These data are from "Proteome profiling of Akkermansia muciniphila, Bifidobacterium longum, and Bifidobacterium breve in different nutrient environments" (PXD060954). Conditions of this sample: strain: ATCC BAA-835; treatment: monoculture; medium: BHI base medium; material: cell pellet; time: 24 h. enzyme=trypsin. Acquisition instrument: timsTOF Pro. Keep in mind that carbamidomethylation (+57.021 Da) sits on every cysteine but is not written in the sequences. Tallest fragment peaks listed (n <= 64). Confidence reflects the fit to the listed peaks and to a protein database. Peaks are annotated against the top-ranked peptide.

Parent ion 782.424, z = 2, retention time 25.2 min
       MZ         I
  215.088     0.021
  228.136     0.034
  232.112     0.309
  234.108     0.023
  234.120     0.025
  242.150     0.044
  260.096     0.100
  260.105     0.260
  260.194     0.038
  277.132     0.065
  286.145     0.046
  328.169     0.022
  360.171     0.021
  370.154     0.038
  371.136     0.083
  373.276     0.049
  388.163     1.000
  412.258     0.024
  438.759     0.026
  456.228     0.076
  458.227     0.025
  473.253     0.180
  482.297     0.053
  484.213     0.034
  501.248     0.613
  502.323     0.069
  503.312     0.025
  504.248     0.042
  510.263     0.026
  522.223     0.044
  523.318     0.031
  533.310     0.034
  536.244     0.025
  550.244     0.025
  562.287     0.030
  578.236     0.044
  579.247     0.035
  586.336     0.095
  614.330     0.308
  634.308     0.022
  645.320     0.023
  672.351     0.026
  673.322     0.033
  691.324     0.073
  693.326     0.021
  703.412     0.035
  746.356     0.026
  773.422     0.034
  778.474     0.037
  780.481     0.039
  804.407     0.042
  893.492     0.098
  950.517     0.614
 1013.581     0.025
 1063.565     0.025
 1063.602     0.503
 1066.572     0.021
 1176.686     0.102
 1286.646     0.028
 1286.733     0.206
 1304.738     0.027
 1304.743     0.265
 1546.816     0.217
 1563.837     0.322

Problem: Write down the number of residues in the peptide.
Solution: Length: 13 residues.

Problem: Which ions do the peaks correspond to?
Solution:
260.194,y2
373.276,y3
502.323,y4
778.474,y6
893.492,y7
950.517,y8
1063.602,y9
1176.686,y10
1304.743,y11
260.105,b2
388.163,b3
501.248,b4
614.330,b5
1286.733,y11-H2O
370.154,b3-H2O
371.136,b3-NH3
1286.646,b11-H2O
232.112,a2
360.171,a3
473.253,a4
586.336,a5
773.422,parent-H2O++
1563.837,parent
242.150,int QI
412.258,int QIIG

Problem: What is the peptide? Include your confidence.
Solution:
* CVQIIGDYLEILK (almost certain, 99%)

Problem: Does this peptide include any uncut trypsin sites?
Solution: None.

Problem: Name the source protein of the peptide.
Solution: Metal dependent phosphohydrolase (Amuc_0937, B2UQN4), residues 67 to 79.

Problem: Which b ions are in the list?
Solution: b2, b3, b4 and b5.

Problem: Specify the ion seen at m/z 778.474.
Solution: m/z 778.474 = y6; the last 6 residues (YLEILK), charge 1+.